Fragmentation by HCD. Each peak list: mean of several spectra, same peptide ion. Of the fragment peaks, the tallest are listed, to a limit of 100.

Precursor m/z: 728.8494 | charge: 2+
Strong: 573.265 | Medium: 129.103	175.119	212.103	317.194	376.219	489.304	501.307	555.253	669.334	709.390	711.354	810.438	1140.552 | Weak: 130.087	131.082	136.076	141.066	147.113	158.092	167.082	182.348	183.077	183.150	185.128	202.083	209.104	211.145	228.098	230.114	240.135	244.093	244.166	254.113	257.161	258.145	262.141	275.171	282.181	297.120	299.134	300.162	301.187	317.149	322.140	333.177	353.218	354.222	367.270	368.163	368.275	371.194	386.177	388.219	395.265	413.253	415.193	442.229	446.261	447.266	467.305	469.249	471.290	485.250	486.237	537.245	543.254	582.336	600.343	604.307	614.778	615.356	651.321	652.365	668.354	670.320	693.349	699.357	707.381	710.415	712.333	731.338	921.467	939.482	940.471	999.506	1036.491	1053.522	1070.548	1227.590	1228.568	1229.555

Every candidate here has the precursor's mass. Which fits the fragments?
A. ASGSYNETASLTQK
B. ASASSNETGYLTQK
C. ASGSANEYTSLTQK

ASASSNETGYLTQK, labeled B.

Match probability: 0.99
Peaks accounted for: y1 (147.113), y2 (275.171), y3 (376.219), y4 (489.304), y5 (652.365), y6 (709.390), y7 (810.438), y8 (939.482), y9 (1053.522), y10 (1140.552), y11 (1227.590), b3 (230.114), b4 (317.149), y1-H2O (129.103), y1-NH3 (130.087), y2-H2O (257.161), y2-NH3 (258.145), y4-H2O (471.290), y8-H2O (921.467), y9-NH3 (1036.491), b2-H2O (141.066), b3-H2O (212.103), b4-H2O (299.134), a2 (131.082), TGY internal (322.140), immonium Y (136.076), y8 isotope (940.471)